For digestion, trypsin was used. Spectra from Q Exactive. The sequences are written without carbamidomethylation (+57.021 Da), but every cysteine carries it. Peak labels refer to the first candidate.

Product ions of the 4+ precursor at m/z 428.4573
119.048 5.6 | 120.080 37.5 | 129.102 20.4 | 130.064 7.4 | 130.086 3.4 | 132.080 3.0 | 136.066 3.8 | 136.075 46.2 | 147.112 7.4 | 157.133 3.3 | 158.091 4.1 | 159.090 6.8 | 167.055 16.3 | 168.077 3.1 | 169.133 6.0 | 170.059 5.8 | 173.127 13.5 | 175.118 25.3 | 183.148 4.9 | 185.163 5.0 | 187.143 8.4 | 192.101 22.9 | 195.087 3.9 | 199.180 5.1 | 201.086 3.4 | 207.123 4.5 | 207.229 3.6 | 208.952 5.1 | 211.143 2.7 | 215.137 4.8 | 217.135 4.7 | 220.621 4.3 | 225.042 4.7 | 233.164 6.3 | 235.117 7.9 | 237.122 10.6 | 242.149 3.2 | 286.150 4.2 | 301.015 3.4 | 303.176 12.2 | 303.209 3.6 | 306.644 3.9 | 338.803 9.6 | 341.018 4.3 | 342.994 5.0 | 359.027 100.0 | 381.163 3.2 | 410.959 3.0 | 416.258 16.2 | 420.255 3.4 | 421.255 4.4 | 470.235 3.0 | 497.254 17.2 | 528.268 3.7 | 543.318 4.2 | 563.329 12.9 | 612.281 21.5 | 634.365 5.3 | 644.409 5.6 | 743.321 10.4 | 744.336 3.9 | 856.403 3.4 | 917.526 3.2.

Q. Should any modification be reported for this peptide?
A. The answer is yes: deamidation on N10.

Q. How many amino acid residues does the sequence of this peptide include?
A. Its length is 14 residues.

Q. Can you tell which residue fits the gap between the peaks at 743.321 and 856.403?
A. Gap of 113.082 observed, consistent with residue mass 113.084 for leucine or isoleucine (L/I).

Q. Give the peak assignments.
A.
- Y immonium, 136.075
- y(1)-NH3, 158.091
- W immonium, 159.090
- y(1), 175.118
- y(3) 2+, 220.621
- a(2), 237.122
- y(2)-NH3, 286.150
- y(2), 303.176
- y(5) 2+, 306.644
- internal-HGW, 381.163
- y(4), 497.254
- y(5), 612.281
- y(6), 743.321
- y(7), 856.403

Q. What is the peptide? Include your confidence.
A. YTPHGWILMN[Deamidated]GHQR - 0.99

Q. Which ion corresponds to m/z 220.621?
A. That peak, m/z 220.621, is y(3) 2+: the last 3 residues (HQR), charge 2+.

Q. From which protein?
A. Putative Permease, YjgP/YjgQ family (NITMOv2_1858, A0A0K2GBF1), residues 198 to 211.